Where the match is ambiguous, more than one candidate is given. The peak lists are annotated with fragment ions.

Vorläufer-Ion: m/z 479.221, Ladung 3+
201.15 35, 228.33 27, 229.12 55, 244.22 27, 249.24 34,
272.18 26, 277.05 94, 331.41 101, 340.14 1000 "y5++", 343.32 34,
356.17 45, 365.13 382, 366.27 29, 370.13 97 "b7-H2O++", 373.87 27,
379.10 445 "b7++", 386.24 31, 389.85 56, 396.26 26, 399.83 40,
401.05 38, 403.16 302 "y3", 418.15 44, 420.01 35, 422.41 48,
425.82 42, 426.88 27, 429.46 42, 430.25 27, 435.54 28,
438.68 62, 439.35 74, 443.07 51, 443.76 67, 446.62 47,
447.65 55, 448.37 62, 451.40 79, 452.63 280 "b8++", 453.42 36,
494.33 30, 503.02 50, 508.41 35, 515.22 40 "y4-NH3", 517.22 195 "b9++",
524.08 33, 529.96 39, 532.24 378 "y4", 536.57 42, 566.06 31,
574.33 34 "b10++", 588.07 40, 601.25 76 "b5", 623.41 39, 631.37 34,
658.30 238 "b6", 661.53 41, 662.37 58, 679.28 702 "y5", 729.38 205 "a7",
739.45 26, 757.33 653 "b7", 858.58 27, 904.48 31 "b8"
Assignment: ARDEEGVFENNR, probability 99%
Elemental formula: C58H90N20O23
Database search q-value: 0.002
Measured neutral mass: 1434.641 Da
Cleavage: one end was not made by the enzyme
Order not fixed by the main ion series: A1-E5, N11-R12

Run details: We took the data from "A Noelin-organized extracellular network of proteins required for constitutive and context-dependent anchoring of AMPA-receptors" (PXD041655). The study's record names Mus musculus and Rattus norvegicus. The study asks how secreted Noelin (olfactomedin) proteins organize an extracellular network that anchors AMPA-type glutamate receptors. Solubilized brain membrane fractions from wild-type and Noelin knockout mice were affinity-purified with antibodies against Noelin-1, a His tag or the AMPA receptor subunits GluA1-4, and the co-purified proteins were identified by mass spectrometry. For digestion, trypsin was used. Ion dissociation was performed by CID. Fragment m/z values are accurate only to about 0.5.